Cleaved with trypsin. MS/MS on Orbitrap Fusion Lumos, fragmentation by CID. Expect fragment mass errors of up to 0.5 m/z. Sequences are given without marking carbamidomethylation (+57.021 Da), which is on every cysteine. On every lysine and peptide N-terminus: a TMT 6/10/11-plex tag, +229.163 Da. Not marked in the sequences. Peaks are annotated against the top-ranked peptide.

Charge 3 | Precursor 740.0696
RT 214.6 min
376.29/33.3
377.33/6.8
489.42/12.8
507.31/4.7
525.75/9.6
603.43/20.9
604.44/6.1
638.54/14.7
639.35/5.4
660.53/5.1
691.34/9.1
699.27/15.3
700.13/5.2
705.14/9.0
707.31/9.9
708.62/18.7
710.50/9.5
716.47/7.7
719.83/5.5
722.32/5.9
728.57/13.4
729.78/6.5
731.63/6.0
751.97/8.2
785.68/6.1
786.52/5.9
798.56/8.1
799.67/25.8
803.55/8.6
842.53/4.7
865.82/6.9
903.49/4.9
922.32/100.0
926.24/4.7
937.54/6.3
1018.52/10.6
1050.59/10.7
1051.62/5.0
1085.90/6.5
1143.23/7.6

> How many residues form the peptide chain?
Its length is 16 residues.

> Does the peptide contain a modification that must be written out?
No modifications to list.

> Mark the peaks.
mz,ion
376.29,y1
489.42,y2
603.43,y3
716.47,y4
803.55,y5
937.54,b7
1050.59,b8
525.75,b8++
708.62,b11++
751.97,b12++
922.32,b15++
699.27,b11-H2O++
799.67,b13-H2O++
604.44,y3 iso1
1051.62,b8 iso1

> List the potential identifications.
#1 FSIDTSGISDYSLNIK (0.99)

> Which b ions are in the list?
b7, b8, b11, b12 and b15.

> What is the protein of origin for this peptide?
Murinoglobulin 1 like 1 (Mug5, A0A8I5Y1T7), residues 394 to 409.

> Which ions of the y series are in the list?
y1, y2, y3, y4 and y5.